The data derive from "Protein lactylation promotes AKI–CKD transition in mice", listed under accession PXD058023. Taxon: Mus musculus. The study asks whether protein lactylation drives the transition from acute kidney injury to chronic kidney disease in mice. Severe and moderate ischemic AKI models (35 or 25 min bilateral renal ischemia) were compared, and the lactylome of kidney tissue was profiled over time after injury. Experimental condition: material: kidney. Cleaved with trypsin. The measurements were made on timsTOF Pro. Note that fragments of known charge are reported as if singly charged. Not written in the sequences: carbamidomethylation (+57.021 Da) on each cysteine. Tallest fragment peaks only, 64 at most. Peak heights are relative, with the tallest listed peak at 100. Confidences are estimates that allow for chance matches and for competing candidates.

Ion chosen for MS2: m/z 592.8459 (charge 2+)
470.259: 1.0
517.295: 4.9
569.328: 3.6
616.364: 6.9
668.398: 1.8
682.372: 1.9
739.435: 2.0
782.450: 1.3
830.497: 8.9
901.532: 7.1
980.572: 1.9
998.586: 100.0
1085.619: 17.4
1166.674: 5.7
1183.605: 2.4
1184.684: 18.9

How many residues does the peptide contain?
Its length is 11 residues.

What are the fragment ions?
470.259 → SPAK[+86.0368] internal
517.295 → y5
569.328 → b5
616.364 → y6
668.398 → b6
682.372 → PAK[+86.0368]VAE internal
739.435 → b7
830.497 → y7
901.532 → y8
980.572 → y9-H2O
998.586 → y9
1085.619 → y10
1184.684 → prec

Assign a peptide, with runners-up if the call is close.
VSPAK[+86.0368]VAEVAK - fairly confident

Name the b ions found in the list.
b5, b6 and b7.